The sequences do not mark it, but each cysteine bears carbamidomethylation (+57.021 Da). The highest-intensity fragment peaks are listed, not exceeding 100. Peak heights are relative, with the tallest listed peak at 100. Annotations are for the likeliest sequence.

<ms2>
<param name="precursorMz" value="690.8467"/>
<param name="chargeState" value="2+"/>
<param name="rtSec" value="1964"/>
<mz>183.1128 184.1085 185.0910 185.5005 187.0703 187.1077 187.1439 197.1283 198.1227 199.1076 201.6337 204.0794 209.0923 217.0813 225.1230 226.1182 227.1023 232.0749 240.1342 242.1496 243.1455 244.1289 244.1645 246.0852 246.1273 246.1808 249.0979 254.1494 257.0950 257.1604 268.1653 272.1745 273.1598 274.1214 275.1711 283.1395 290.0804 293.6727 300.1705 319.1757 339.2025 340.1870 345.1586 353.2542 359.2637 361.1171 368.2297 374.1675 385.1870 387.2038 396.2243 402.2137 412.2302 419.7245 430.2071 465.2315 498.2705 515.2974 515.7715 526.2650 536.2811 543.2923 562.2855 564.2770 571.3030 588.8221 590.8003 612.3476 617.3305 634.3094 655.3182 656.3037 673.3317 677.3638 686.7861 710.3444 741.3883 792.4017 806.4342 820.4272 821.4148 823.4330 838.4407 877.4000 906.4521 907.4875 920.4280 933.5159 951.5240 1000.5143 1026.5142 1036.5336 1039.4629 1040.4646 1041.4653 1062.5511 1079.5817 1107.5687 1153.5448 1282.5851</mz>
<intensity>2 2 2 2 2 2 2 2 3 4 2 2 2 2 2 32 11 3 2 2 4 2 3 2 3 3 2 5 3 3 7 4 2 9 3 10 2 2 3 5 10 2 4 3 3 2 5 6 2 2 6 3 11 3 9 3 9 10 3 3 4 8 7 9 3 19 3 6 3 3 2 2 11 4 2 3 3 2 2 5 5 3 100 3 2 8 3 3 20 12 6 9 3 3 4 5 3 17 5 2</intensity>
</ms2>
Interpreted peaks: 246.1808 y2 +VK; 359.2637 y3 +I; 806.4342 y7; 907.4875 y8 +T; 1036.5336 y9 +E; 1107.5687 y10 +A; 634.3094 y11²⁺ +C; 274.1214 b2 +LC; 345.1586 b3 +A; 246.1273 a2
ID: LCAETSCSIIVK, probability 0.90
Modified residues: only the fixed ones
Explained intensity: 11%
Bonds covered: 7 of 11
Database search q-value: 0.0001
From protein: Endonuclease (CTHT_0069470, G0SHB9)
Residues: 326-337
Observed mass: 1379.679 Da
Order not shown by the fragments: S6-I9, V11-K12

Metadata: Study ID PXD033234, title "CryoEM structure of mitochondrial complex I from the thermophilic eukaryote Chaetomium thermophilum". Taxon: Thermochaetoides thermophila. Sample conditions: material: purified mitochondrial complex I. Digestion: trypsin. Instrument = Orbitrap Fusion Lumos; fragmentation = HCD.